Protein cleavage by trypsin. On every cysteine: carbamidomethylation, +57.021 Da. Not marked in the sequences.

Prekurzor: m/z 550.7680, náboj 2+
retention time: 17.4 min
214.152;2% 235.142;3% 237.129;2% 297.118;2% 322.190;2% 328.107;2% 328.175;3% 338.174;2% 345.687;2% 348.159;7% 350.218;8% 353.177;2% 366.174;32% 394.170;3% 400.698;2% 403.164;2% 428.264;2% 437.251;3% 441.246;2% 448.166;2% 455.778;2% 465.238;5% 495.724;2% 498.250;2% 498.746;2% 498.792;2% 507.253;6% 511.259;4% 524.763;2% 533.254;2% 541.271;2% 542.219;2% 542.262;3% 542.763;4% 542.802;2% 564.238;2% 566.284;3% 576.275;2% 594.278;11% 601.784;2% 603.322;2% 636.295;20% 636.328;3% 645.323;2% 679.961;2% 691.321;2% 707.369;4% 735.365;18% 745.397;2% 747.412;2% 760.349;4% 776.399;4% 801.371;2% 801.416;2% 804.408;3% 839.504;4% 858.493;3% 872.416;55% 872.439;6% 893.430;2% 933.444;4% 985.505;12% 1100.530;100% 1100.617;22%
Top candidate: DIHVEICSK, 99%
Modified residues: only the fixed ones; Mass error: -10.7 ppm; Matched intensity: 58%; Precursor neutral mass: 1099.521 Da
Labelled peaks: 338.174 a3, 348.159 b3-H2O, 350.218 internal-IHV, 366.174 b3, 394.170 y3, 465.238 b4, 507.253 y4, 542.262 parent-NH3++, 542.763 parent-NH3++ isotope, 566.284 a5, 576.275 b5-H2O, 594.278 b5, 636.295 y5, 707.369 b6, 735.365 y6, 872.439 y7, 985.505 y8, 1100.530 parent